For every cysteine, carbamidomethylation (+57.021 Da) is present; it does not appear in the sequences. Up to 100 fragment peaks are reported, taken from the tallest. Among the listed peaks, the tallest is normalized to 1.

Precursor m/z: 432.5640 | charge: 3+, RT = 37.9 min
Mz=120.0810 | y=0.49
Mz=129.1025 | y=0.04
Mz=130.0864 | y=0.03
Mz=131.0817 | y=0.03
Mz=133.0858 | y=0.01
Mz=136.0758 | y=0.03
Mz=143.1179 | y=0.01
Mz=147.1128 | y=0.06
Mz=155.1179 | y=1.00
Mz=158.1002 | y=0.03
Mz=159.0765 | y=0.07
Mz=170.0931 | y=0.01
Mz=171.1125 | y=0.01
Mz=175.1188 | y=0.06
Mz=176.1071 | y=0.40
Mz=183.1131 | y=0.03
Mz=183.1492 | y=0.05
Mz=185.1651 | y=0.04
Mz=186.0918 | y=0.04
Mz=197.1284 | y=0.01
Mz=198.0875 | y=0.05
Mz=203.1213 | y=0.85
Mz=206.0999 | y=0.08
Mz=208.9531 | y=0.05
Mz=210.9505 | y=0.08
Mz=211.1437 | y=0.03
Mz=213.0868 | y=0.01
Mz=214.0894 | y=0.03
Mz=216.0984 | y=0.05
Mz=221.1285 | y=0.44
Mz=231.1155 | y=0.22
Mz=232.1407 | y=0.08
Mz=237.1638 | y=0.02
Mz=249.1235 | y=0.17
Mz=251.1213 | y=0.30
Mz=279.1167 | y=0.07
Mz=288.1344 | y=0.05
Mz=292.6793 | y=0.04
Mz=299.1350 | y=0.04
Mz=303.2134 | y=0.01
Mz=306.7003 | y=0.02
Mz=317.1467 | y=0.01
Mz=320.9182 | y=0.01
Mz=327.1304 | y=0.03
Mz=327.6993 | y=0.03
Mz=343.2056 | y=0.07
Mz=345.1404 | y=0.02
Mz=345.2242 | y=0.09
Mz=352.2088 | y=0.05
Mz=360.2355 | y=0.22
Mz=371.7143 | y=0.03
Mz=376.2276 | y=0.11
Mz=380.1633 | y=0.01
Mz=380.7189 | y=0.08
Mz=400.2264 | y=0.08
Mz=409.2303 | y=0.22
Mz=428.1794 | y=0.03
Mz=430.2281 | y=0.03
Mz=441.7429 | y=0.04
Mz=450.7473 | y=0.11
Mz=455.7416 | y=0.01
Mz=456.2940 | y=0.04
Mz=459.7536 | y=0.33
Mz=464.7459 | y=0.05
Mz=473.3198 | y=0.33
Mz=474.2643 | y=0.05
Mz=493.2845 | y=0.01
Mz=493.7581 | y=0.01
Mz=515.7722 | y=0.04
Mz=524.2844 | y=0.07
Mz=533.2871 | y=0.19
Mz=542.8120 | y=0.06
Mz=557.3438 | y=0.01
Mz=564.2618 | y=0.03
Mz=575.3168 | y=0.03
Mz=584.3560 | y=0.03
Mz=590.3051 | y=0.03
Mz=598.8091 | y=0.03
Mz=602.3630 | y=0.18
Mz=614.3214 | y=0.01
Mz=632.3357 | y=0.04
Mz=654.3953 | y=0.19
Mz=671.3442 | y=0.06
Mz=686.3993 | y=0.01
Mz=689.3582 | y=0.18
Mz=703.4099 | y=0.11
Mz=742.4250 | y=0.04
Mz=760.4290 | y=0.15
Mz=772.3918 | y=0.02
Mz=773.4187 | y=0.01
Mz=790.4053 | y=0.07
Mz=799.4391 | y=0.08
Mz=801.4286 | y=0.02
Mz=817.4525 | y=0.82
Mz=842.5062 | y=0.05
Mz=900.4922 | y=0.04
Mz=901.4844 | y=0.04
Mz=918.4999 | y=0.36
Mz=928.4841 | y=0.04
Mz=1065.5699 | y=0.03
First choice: VMFTGGTEIGRK (0.99)
Calculated mass: 1294.6704 Da | Share of listed intensity explained: 65% | Cleavages seen: 11 of 11 | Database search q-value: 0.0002 | Order not shown by the fragments: none
Assigned peaks:
203.1213	a2
817.4525	y8
120.0810	imm F
221.1285	internal-FT-28
918.4999	y9
459.7536	y9^2
473.3198	y4
251.1213	internal-MF-28
360.2355	y3
231.1155	b2
409.2303	y8^2
533.2871	y10^2
602.3630	y5
249.1235	internal-FT
760.4290	y7
450.7473	y9-18^2
703.4099	y6
380.7189	y7^2
799.4391	y8-18
400.2264	y8-18^2
279.1167	internal-MF
159.0765	internal-TG
524.2844	y10-18^2
343.2056	y3-17
147.1128	y1
352.2088	y6^2
216.0984	internal-TGG
198.0875	internal-TGG-18
129.1025	y1-18
456.2940	y4-17
901.4844	y9-18 iso1
900.4922	y9-18
292.6793	y5-18^2
742.4250	y7-18
598.8091	y11^2
371.7143	y7-18^2
1065.5699	y10
584.3560	y5-18
131.0817	internal-TG-28
130.0864	y1-17
345.1404	internal-GGTE
237.1638	y4^2
143.1179	internal-IG-28
317.1467	internal-TGGT
303.2134	y2
380.1633	internal-MFT
171.1125	internal-IG

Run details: Source organism: Mycobacterium tuberculosis TBR27. Membrane domains of Mycobacterium tuberculosis were separated by sucrose density gradient into the inner membrane domain (IMD) and the conventional plasma membrane-cell wall fraction (PM-CW). Proteomes were compared in biological triplicates. A separate IP experiment used PyrD-HA to purify IMD vesicles, with wild-type as negative control. Sample conditions: material: inner membrane domain fraction; medium: Middlebrook 7H9 with OADC. The proteins underwent trypsin digestion. The instrument used was Q Exactive.